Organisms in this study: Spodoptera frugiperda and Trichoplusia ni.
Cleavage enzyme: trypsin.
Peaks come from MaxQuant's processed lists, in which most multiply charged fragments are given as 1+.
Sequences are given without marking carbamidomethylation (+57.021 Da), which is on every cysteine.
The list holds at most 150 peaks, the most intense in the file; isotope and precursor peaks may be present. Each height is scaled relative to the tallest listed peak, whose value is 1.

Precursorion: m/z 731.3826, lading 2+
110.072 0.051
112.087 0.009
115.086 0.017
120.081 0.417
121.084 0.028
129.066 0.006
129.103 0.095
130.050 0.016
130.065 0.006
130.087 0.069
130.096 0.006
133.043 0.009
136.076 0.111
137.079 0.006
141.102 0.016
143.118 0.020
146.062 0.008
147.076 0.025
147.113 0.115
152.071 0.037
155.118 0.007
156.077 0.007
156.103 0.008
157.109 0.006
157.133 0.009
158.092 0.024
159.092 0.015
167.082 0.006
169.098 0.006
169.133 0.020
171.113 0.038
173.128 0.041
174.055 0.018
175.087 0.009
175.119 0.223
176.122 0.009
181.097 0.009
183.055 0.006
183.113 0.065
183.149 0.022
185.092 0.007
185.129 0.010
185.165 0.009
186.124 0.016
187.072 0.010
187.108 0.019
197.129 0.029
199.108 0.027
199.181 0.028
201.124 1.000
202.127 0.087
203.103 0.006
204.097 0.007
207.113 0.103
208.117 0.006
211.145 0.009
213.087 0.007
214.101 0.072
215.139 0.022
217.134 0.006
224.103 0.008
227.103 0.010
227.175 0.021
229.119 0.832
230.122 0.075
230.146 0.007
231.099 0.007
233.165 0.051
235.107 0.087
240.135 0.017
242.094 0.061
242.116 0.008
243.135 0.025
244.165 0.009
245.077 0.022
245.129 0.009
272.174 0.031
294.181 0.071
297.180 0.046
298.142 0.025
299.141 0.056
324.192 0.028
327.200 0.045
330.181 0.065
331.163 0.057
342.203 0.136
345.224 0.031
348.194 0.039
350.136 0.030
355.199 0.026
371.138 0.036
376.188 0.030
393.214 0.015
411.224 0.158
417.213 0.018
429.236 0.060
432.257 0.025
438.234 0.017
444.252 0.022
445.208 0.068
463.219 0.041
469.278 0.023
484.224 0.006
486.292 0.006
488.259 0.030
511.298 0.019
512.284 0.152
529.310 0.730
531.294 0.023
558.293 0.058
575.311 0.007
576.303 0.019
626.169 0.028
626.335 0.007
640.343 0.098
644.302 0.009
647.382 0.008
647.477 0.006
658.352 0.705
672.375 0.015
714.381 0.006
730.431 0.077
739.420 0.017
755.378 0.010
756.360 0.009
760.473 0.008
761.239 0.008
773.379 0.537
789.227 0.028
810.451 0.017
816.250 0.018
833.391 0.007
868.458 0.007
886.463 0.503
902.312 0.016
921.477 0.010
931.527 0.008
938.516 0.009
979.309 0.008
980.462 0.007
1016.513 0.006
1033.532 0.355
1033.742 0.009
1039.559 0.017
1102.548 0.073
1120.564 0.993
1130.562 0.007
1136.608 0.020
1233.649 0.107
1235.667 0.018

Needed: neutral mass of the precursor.
1460.751 Da; that is (m/z − 1.00728) times 2.

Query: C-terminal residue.
Residue: arginine (R).

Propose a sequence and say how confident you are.
DLISFLDEPSGIR
Certainty: 99%

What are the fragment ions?
y1 (175.119); y3 (345.224); y4 (432.257); y5 (529.310); y6 (658.352); y7 (773.379); y8 (886.463); y9 (1033.532); y10 (1120.564); y11 (1233.649); b2 (229.119); b3 (342.203); b4 (429.236); b5 (576.303); y1-H2O (157.109); y1-NH3 (158.092); y5-H2O (511.298); y5-NH3 (512.284); y6-H2O (640.343); y7-NH3 (756.360); y8-H2O (868.458); y9-NH3 (1016.513); y10-H2O (1102.548); b3-H2O (324.192); b4-H2O (411.224); b5-H2O (558.293); a2 (201.124); GI-CO internal (143.118); PS-H2O internal (167.082); GI internal (171.113); PS internal (185.092); EP-CO internal (199.108); LI-CO internal (199.181); SF-CO internal (207.113); EP internal (227.103); LI internal (227.175); SF internal (235.107); DE internal (245.077); ISF-H2O internal (330.181); ISF internal (348.194); PSGI internal (355.199); FLD internal (376.188); SFLD internal (463.219); immonium R-NH3 (112.087); immonium F (120.081); immonium F isotope (121.084); y1 isotope (176.122); a2 isotope (202.127); SF-CO internal isotope (208.117); b2 isotope (230.122)